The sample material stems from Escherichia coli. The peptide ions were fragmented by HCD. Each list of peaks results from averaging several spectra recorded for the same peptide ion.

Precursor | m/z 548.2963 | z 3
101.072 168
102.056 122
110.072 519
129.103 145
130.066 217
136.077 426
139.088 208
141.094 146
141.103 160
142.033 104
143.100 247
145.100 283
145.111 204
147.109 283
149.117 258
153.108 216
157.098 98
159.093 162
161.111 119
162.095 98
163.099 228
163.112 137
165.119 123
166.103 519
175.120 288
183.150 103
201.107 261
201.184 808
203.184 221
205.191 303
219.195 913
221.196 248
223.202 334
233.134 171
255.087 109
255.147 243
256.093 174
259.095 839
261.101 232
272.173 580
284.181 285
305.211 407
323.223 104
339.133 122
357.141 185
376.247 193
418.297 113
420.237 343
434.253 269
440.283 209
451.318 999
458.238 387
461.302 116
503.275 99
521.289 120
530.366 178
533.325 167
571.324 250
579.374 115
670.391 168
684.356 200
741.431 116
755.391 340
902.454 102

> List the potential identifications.
[iTRAQ8plex]-ESYAFAVLGEPR
Certainty: 99%

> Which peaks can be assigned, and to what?
175.120 (y1); 272.173 (y2); 458.238 (y4); 571.324 (y5); 670.391 (y6); 741.431 (y7); 434.253 (b1); 521.289 (b2); 684.356 (b3); 755.391 (b4); 902.454 (b5); 255.147 (y2-NH3); 503.275 (b2-H2O); 102.056 (immonium E); 136.077 (immonium Y); 305.211 (cleaved tag)